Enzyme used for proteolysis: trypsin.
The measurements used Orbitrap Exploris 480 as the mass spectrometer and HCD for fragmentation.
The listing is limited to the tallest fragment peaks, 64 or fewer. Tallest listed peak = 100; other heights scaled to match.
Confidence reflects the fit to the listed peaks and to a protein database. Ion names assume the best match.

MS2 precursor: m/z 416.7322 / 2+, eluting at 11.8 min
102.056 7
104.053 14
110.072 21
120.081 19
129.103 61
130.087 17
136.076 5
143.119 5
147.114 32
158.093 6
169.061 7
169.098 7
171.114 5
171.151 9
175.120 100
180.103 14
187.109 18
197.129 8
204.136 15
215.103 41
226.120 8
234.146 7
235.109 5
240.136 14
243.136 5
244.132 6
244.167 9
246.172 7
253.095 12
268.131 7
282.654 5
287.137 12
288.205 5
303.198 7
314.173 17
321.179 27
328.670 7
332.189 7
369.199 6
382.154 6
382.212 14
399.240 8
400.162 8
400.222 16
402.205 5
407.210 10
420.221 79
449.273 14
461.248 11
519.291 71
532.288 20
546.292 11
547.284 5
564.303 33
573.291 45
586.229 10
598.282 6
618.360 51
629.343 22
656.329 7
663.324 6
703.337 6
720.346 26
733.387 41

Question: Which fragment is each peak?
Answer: 175.120 (y1 +R) | 420.221 (y4 +GTS) | 519.291 (y5 +V) | 618.360 (y6 +V) | 733.387 (y7 +D) | 215.103 (b2 +VD) | 314.173 (b3 +V) | 158.093 (y1-NH3) | 187.109 (a2)

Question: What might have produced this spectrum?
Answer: VDVVGTSR (prob. 99%)

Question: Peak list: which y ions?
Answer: y1, y4, y5, y6 and y7.

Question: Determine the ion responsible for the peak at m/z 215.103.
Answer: The identity of the m/z 215.103 peak is b2: the first 2 residues (VD), charge 1+.